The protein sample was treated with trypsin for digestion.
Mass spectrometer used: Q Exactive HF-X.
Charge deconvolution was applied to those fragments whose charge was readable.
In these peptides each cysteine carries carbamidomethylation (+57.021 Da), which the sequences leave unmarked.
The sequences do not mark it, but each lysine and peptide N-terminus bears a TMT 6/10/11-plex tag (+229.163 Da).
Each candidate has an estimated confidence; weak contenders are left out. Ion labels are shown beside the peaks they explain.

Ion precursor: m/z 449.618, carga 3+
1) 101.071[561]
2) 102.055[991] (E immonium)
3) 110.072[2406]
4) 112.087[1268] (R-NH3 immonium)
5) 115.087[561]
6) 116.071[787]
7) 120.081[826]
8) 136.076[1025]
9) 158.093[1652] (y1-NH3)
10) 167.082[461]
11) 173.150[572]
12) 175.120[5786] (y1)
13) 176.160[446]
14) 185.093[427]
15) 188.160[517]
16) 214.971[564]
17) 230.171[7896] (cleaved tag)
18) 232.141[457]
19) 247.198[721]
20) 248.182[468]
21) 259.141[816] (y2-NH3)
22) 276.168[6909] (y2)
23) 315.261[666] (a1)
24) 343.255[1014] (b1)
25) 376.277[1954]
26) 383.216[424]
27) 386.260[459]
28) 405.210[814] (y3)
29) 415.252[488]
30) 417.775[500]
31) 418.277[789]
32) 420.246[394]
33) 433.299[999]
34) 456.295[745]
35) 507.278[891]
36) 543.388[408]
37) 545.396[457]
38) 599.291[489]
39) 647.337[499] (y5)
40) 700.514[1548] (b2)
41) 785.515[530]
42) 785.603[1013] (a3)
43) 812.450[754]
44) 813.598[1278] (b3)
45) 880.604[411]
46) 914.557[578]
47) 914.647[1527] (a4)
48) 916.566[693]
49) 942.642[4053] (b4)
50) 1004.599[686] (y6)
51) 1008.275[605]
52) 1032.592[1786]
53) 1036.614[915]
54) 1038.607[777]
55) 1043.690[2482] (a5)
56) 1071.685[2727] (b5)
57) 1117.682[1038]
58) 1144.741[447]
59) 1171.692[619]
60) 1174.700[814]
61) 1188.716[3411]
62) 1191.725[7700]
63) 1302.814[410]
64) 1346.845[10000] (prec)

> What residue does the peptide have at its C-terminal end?
R, arginine.

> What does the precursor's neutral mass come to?
It comes to 1345.832 Da, via (m/z − 1.00728) × 3.

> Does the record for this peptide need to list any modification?
No, none.

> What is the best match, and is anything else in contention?
LKLEETR
Certainty: confident
Close rivals: none in contention